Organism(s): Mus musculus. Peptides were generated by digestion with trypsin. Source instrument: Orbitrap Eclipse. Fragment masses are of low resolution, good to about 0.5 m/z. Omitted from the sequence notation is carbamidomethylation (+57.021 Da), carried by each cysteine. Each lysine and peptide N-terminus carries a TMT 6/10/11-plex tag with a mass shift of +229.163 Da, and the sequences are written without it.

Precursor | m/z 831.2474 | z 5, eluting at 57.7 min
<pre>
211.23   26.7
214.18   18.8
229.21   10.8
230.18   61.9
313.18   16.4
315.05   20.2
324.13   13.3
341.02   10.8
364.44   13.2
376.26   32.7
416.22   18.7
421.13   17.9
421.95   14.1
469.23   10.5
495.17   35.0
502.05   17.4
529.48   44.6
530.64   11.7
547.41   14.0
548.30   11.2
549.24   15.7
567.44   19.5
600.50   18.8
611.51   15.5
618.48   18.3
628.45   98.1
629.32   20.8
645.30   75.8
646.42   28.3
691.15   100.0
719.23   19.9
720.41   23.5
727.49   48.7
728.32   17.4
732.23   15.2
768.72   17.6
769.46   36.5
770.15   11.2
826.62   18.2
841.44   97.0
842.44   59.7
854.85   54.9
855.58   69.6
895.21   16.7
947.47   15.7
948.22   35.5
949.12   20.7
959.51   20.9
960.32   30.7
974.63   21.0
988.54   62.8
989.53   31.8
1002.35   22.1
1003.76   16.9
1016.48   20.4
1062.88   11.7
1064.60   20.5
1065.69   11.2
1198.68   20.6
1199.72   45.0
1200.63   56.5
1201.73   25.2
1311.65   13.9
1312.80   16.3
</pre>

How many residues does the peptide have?
34 residues long.

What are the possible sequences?
GELVVNFPLIPGHEGAGIVESVGDGVCSMKPGDK
Certainty: confident

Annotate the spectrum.
y1 at 376.26; y4 at 645.30; y5++ at 502.05; y6++ at 567.44; y8++ at 691.15; y11++ at 826.62; y12++ at 854.85; b2 at 416.22; b3 at 529.48; b4 at 628.45; b5 at 727.49; b6 at 841.44; b7 at 988.54; b9 at 1198.68; b10 at 1311.65; b15++ at 895.21; b17++ at 959.51; y14++ or y24+++ at 948.22; b3 M+1 at 530.64; b4 M+1 at 629.32; y4 M+1 at 646.42; b5 M+1 at 728.32; b6 M+1 at 842.44; b7 M+1 at 989.53

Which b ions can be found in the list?
b2, b3, b4, b5, b6, b7, b9, b10, b15 and b17.

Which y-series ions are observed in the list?
y1, y4, y5, y6, y8, y11 and y12.

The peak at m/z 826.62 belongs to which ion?
m/z 826.62 is labelled y11++, which refers to the last 11 residues (DGVCSMKPGDK), charge 2+.

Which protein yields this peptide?
Alcohol dehydrogenase 6A (class V) (Adh6a, E9Q5Z6), residues 56 to 89.